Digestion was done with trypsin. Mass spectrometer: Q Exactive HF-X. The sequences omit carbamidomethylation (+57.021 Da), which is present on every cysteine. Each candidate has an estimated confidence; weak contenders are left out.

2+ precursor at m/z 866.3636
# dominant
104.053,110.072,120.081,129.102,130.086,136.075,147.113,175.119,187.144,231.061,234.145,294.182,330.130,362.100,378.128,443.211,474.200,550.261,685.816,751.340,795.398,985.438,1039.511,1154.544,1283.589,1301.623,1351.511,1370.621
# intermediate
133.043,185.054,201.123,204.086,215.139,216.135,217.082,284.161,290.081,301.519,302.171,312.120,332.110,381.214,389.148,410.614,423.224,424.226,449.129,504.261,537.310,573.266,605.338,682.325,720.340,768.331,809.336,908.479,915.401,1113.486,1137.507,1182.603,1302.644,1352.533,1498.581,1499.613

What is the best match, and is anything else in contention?
DDMSEDMIREEFSK
Posterior probability: 0.99

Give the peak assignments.
147.113 -> y1 | 234.145 -> y2 | 381.214 -> y3 | 795.398 -> y6 | 908.479 -> y7 | 1039.511 -> y8 | 1154.544 -> y9 | 1283.589 -> y10 | 1370.621 -> y11 | 685.816 -> y11(2+) | 751.340 -> y12(2+) | 231.061 -> b2 | 362.100 -> b3 | 449.129 -> b4 | 1351.511 -> b11 | 1498.581 -> b12 | 129.102 -> y1-H2O | 130.086 -> y1-NH3 | 216.135 -> y2-H2O | 1137.507 -> y9-NH3 | 217.082 -> internal-SE | 332.110 -> internal-SED | 104.053 -> Imm-M | 120.081 -> Imm-F

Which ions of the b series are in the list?
b2, b3, b4, b11 and b12.

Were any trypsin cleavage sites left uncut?
Number missed: 1, directly after R9.

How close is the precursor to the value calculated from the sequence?
From the calculated m/z, 866.3637, an error of -0.1 ppm follows.